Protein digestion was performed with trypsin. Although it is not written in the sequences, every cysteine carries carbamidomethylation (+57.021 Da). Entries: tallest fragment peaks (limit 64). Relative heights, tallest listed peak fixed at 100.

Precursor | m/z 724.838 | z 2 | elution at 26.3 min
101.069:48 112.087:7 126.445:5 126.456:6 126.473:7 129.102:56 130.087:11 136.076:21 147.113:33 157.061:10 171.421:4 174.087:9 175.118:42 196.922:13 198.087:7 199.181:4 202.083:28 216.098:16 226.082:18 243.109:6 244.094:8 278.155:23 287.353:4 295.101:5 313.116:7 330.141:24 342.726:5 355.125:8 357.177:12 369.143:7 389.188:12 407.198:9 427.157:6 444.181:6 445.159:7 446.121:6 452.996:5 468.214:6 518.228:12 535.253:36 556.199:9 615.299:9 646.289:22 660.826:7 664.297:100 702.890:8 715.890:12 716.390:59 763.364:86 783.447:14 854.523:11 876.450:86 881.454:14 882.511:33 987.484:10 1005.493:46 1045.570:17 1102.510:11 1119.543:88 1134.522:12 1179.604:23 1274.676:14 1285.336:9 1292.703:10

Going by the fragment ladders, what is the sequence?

The uncharged mass of the precursor at m/z 724.838 (2+) is 1447.661 Da.

y ladder, starting at 19.018 for water plus a proton, read from the C-terminus:
y1 147.113: +128.095 = K
y2 278.155: +131.042 = M
y3 407.198: +129.043 = E
y4 535.253: +128.055 = Q
y5 664.297: +129.044 = E
y6 763.364: +99.067 = V
y7 876.450: +113.086 = L/I
y8 1005.493: +129.043 = E
y9 1119.543: +114.050 = N
Whole peptide (MH+) minus the last y ion: 329.13 = residues left unassigned

b-ion ladder, read starting at the N-terminus, from a single proton (1.007):
b2 202.083: +201.076 = a gap that could be N + S
b3 330.141: +128.058 = Q
b4 444.181: +114.040 = N

Reading, N- to C-terminus: [201.076 Da]QNELVEQEMK (unresolved stretches are given as masses). Each L may be isoleucine.

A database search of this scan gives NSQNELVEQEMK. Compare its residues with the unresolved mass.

201.076: NS, 201.075 by calculation
Its calculated mass is 1447.661 Da, and the precursor gives 1447.661.

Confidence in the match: 0.99
Fragment matches: 147.113 = y1, 278.155 = y2, 407.198 = y3, 535.253 = y4, 664.297 = y5, 763.364 = y6, 876.450 = y7, 1005.493 = y8, 1119.543 = y9, 202.083 = b2, 330.141 = b3, 444.181 = b4, 129.102 = y1-H2O, 130.087 = y1-NH3, 389.188 = y3-H2O, 518.228 = y4-NH3, 646.289 = y5-H2O, 987.484 = y8-H2O, 1102.510 = y9-NH3, 615.299 = y10-H2O++, 313.116 = b3-NH3, 427.157 = b4-NH3, 556.199 = b5-NH3, 174.087 = a2, 198.087 = internal SQ-H2O, 216.098 = internal SQ, 226.082 = internal NE-H2O, 243.109 = internal QN, 244.094 = internal NE, 357.177 = internal NEL, 101.069 = imm Q
Likely interfering peptide: RIANISQVYTQR, 2+, precursor 724.90. Ions: 175.118 = y1, 783.447 = b7, 881.454 = y7, 882.511 = b8, 1179.604 = y10, 1292.703 = y11